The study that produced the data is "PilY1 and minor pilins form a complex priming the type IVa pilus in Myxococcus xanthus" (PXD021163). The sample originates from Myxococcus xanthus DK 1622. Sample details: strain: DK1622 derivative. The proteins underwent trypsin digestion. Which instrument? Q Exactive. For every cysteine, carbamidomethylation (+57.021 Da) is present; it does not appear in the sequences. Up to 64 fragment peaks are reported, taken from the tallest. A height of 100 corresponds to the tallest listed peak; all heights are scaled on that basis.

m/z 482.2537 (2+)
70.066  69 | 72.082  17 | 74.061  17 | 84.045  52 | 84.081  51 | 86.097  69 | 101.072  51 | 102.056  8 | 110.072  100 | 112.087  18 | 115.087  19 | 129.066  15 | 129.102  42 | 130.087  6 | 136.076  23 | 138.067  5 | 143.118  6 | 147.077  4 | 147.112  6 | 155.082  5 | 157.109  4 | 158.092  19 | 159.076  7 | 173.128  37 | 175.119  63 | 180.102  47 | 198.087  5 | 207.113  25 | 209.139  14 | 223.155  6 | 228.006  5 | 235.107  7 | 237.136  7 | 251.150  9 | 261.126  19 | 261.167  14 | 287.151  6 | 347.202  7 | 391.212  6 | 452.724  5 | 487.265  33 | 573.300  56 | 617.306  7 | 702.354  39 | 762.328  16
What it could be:
- AYRPEATR (prob. 0.90)
Chemical formula: C41H66N14O13
Calculated monoisotopic mass: 962.4934 Da
Precursor mass error: -0.6 ppm
Intensity explained: 37%
Backbone bonds with an ion: 4 of 7
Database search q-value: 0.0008
From protein: Conserved domain protein (MXAN_1193, Q1DD21)
Residues: 1037-1044
Neutral mass: 962.493 Da
Residues the ladder does not order: A1-Y2, P4-E5, A6-T7
Peak identities:
mz,ion
70.066,immonium P
175.119,y1
573.300,y5
84.045,immonium E-H2O
207.113,a2
136.076,immonium Y
158.092,y1-NH3
112.087,immonium R-NH3
74.061,immonium T
102.056,immonium E
347.202,y3
617.306,b5
235.107,b2
287.151,y5^2
391.212,b3
157.109,y1-H2O